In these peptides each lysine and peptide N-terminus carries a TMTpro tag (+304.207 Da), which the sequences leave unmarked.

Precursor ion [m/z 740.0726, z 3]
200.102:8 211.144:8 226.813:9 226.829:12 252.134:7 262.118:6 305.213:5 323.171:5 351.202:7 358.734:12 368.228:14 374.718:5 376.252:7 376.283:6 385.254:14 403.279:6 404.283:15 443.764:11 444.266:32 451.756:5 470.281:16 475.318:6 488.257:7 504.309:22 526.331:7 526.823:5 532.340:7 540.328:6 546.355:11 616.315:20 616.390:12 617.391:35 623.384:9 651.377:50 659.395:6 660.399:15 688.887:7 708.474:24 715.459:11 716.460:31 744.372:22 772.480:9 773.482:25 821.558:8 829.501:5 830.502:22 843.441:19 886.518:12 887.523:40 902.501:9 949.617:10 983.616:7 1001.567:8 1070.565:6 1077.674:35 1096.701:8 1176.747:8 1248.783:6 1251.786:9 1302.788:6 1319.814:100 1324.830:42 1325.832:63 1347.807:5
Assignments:
m/z 305.213: intact tag
m/z 376.252: b1
m/z 488.257: y6
m/z 504.309: b2
m/z 616.315: y8
m/z 623.384: a3
m/z 651.377: b3
m/z 744.372: y9
m/z 843.441: y10
m/z 902.501: b6
m/z 1001.567: b7
m/z 1070.565: y12
Suggested sequence: AQFPPGVFNLVQGAGAAGGR - 0.99
Modified residues: only the fixed ones
Mass error: -0.9 ppm
Bond coverage: 10 of 19
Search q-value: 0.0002
From protein: Succinylglutamic semialdehyde dehydrogenase (astD, Q6MRF6)
Location: 201-220
Taxon: Bdellovibrio bacteriovorus
Probable second peptide in the scan: VQQLPLLPLR, 2+, precursor 740.98. Ions: y3 385.254, b2 532.340, b3 660.399, y6 708.474, b4 773.482, y7 821.558, y8 949.617, b6 983.616, y9 1077.674, b7 1096.701

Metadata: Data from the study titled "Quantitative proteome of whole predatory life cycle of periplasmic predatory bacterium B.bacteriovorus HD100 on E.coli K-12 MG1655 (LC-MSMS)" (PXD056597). In terms of species, the sample is from Bdellovibrio bacteriovorus HD100. Sample details: strain: HD100 and K-12 MG1655; material: cell pellet; genotype: wild type; medium: Ca/HEPES buffer. Peptides were generated by digestion with trypsin. Instrument: Orbitrap Fusion Lumos.